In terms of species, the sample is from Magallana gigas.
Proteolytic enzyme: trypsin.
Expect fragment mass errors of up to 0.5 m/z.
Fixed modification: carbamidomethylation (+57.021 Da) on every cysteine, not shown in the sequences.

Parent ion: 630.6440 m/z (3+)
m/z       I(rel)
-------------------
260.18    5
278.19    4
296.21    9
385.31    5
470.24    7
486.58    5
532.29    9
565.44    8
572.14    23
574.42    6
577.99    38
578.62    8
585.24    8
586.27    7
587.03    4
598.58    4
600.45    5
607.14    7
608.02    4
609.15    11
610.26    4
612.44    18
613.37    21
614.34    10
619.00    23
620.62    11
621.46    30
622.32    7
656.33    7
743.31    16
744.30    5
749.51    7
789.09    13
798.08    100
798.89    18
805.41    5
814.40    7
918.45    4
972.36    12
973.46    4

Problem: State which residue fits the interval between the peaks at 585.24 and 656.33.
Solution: The gap is 71.09, which matches alanine (A), residue mass 71.04.

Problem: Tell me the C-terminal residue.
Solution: Arginine [R].

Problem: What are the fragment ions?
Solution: 278.19 = b(3)-H2O | 296.21 = b(3) | 470.24 = y(4) | 486.58 = y(10)²⁺ | 532.29 = y(16)³⁺ | 565.44 = b(12)-H2O²⁺ | 574.42 = b(12)²⁺ | 577.99 = y(17)³⁺ or b(6) | 585.24 = y(5) | 607.14 = y(18)³⁺ | 609.15 = b(13)-H2O²⁺ or b(13)-NH3²⁺ | 656.33 = y(6) | 743.31 = y(7) | 744.30 = y(7) isotope | 749.51 = y(15)²⁺ | 789.09 = y(16)-H2O²⁺ | 798.08 = y(16)²⁺ | 805.41 = b(8) | 814.40 = y(8) | 918.45 = b(9) | 972.36 = y(10) | 973.46 = y(10) isotope

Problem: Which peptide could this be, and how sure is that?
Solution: ASHPGQQVLGTASADHSAR - 0.99